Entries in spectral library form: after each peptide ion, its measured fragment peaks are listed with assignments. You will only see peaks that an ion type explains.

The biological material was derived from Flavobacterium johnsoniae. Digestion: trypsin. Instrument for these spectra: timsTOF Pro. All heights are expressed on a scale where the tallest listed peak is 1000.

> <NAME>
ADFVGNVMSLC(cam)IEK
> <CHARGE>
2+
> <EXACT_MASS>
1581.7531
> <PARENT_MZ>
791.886
m/z,Relative,label
334.140,357,b3
405.211,109,a4
418.208,37,int FVGN
433.206,107,b4
490.224,118,b5
549.270,302,y4
587.248,206,b6-NH3
604.274,98,b6
662.354,107,y5
686.321,252,b7-NH3
703.344,321,b7
749.385,519,y6
817.353,63,b8-NH3
834.381,45,b8
880.428,795,y7
979.493,179,y8
1093.543,281,y9
1133.545,92,y10-NH3
1150.561,1000,y10
1249.634,289,y11
1379.680,46,y12-NH3
1396.696,149,y12
How sure: 0.99

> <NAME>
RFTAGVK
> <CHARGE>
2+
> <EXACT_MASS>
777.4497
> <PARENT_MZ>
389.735
m/z,Relative,label
303.199,73,y3
405.225,51,b3
448.268,157,a4
459.236,81,b4-NH3
476.270,48,b4
505.294,200,a5
515.281,70,b5-H2O
533.285,1000,b5
604.358,731,a6
622.362,56,y6
632.355,220,b6
How sure: 0.95

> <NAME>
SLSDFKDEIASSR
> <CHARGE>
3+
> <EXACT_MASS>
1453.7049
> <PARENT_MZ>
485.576
m/z,Relative,label
403.199,36,y4-NH3
420.222,299,y4
509.254,40,b9-H2O++
520.242,39,int FKDE
533.307,245,y5
661.330,20,b6-NH3
662.345,219,y6
759.361,79,y7-H2O
777.374,607,y7
887.447,40,y8-H2O
905.457,339,y8
922.418,61,b8
1167.560,126,y10
1236.582,217,y11-H2O
1254.596,1000,y11
1263.579,22,b12-NH3
How sure: 0.99